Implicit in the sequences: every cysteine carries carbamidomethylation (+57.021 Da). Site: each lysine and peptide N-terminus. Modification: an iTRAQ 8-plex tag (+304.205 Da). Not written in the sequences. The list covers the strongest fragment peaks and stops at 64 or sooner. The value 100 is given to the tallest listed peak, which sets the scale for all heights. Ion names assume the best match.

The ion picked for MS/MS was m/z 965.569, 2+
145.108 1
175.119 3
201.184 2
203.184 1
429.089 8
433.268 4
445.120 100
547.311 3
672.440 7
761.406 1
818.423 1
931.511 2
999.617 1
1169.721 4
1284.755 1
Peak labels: 175.119 [y1]; 672.440 [y6]; 999.617 [y9]; 1169.721 [y11]; 1284.755 [y12]; 433.268 [b1]; 547.311 [b2]; 761.406 [b4]; 818.423 [b5]; 931.511 [b6]
Peptide call: QNVDGLVLDTLAVIR 99%
Calculated monoisotopic mass: 1929.1202 Da; Cleavages seen: 8 of 14; Precursor neutral mass: 1929.123 Da

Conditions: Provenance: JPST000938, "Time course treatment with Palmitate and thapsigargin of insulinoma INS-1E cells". The sample is from Rattus rattus. Sample conditions: material: INS-1E insulinoma cells; strain: INS-1E. Digestion enzyme: trypsin. The instrument in this experiment was LTQ Orbitrap Velos; ions were fragmented by HCD.